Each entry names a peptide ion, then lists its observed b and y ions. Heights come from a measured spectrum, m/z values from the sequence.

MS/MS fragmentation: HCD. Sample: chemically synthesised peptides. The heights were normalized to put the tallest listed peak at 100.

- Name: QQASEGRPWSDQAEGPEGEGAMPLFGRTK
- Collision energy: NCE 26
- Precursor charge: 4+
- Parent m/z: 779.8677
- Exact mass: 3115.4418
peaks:
147.113  3 <y1>
257.124  20 <b2>
304.679  2 <y5 2+>
328.162  5 <b3>
404.262  2 <y3>
409.748  57 <y7 2+>
461.283  13 <y4>
475.268  14 <y8 2+>
497.254  9 <y14 3+>
510.787  3 <y9 2+>
516.261  8 <y15 3+>
539.297  11 <y10 2+>
544.236  2 <b5>
559.275  3 <y16 3+>
603.819  3 <y11 2+>
608.352  12 <y5>
621.779  4 <b11 2+>
632.329  19 <y12 2+>
685.808  3 <b12 2+>
721.436  6 <y6>
745.377  37 <y14 2+>
757.359  5 <b7>
773.888  59 <y15 2+>
785.848  9 <b14 2+>
787.371  8 <y22 3+>
814.358  8 <b15 2+>
818.488  100 <y7>
838.409  40 <y16 2+>
839.404  20 <y23 3+>
858.412  34 <y24 3+>
873.928  25 <y17 2+>
901.426  16 <y25 3+>
927.406  6 <b17 2+>
930.436  35 <y26 3+>
937.957  6 <y18 2+>
949.529  13 <y8>
954.115  48 <y27 3+>
995.470  5 <y19 2+>
1038.986  4 <y20 2+>
1048.949  4 <b20 2+>
1077.587  11 <y10>
1084.467  7 <b21 2+>
1263.651  3 <y12>

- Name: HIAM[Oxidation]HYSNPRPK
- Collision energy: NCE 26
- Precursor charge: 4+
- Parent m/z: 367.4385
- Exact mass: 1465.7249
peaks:
147.113  17 <y1>
244.166  42 <y2>
249.163  41 <y4 2+>
251.150  59 <b2>
303.644  48 <b5 2+>
306.185  9 <y5 2+>
322.187  34 <b3>
333.510  27 <y8 3+>
349.701  23 <y6 2+>
385.176  19 <b6 2+>
400.267  14 <y3>
408.529  23 <b10 3+>
428.692  15 <b7 2+>
431.233  67 <y7 2+>
440.880  10 <b11 3+>
443.896  9 <y11 3+>
469.223  26 <b4>
485.714  15 <b8 2+>
497.319  100 <y4>
499.762  44 <y8 2+>
573.280  4 <y9 2+>
606.282  27 <b5>
608.798  23 <y10 2+>
611.362  31 <y5>
698.394  39 <y6>
861.458  11 <y7>

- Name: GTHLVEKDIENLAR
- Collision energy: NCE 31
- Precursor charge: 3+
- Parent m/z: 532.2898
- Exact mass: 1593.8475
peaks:
159.076  13 <b2>
175.119  40 <y1>
246.156  23 <y2>
296.135  61 <b3>
358.208  7 <y6 2+>
359.240  19 <y3>
409.219  35 <b4>
440.730  59 <b8 2+>
473.283  81 <y4>
479.769  29 <y8 2+>
497.272  25 <b9 2+>
508.288  32 <b5>
544.291  28 <y9 2+>
593.825  58 <y10 2+>
602.326  100 <y5>
637.330  30 <b6>
650.367  79 <y11 2+>
715.410  45 <y6>
718.896  25 <y12 2+>
830.437  45 <y7>
880.452  15 <b8>
958.532  13 <y8>

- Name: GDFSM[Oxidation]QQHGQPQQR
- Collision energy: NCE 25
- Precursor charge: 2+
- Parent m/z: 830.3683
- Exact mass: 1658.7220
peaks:
175.119  13 <y1>
303.178  4 <y2>
528.289  74 <y4>
553.776  4 <y9 2+>
627.294  9 <y10 2+>
656.347  10 <y5>
670.810  14 <y11 2+>
713.369  42 <y6>
744.344  100 <y12 2+>
810.309  8 <b7>
850.428  25 <y7>
947.368  22 <b8>
978.486  11 <y8>
1004.389  5 <b9>
1106.545  9 <y9>
1132.448  56 <b10>
1357.559  4 <b12>
1485.618  9 <b13>

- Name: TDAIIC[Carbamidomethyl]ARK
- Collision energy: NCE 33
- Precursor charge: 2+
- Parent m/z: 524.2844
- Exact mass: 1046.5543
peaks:
147.113  4 <y1>
217.082  52 <b2>
288.119  72 <b3>
303.214  2 <y2>
324.187  6 <y5 2+>
374.251  6 <y3>
380.729  8 <y6 2+>
401.203  18 <b4>
416.247  30 <y7 2+>
473.761  11 <y8 2+>
514.287  1 <b5>
534.282  44 <y4>
647.366  100 <y5>
760.450  29 <y6>
831.487  31 <y7>
901.456  3 <b8>
946.514  6 <y8>

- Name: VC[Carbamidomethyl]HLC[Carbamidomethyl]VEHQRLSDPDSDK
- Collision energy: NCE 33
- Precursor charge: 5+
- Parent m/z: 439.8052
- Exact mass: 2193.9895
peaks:
147.113  100 <y1>
175.090  4 <y3 2+>
260.106  20 <b2>
262.140  34 <y2>
281.129  31 <y5 2+>
349.172  88 <y3>
397.165  21 <b3>
433.209  10 <y11 3+>
464.199  51 <y4>
509.246  4 <y13 3+>
510.249  13 <b4>
545.589  34 <b13 3+>
561.251  71 <y5>
580.781  11 <y10 2+>
649.310  13 <y11 2+>
660.308  4 <b10 2+>
670.280  19 <b5>
713.831  7 <y12 2+>
763.366  5 <y13 2+>
769.348  22 <b6>
817.880  6 <b13 2+>
866.406  17 <b14 2+>

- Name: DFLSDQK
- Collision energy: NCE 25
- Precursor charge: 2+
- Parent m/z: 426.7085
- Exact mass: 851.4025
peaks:
147.113  2 <y1>
263.103  42 <b2>
275.171  15 <y2>
295.661  3 <y5 2+>
369.195  2 <y6 2+>
376.187  4 <b3>
390.198  6 <y3>
463.219  1 <b4>
477.230  54 <y4>
578.246  1 <b5>
590.314  100 <y5>
737.383  1 <y6>

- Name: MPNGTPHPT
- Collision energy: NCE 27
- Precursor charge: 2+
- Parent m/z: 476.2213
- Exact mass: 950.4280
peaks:
120.066  23 <y1>
217.118  46 <y2>
229.101  6 <b2>
343.143  3 <b3>
410.701  100 <y8 2+>
451.230  12 <y4>
501.213  3 <b5>
609.299  12 <y6>
723.342  28 <y7>
735.324  21 <b7>
820.395  33 <y8>
832.377  3 <b8>

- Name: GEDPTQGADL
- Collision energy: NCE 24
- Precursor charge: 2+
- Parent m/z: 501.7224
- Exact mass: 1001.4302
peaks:
132.102  100 <y1>
187.071  88 <b2>
247.129  95 <y2>
302.098  53 <b3>
375.187  31 <y4>
503.246  22 <y5>
628.257  50 <b6>
685.279  25 <b7>
701.346  47 <y7>
756.316  45 <b8>
871.343  42 <b9>

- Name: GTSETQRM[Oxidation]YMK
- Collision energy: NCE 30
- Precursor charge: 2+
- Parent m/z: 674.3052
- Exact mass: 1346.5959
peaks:
147.113  100 <y1>
159.076  16 <b2>
278.153  57 <y2>
441.217  10 <y3>
454.201  15 <b8 2+>
487.233  17 <y7 2+>
595.271  56 <y9 2+>
645.794  13 <y10 2+>
760.358  12 <b7>
973.459  22 <y7>
1070.457  48 <b9>
1189.534  16 <y9>
1201.498  55 <b10>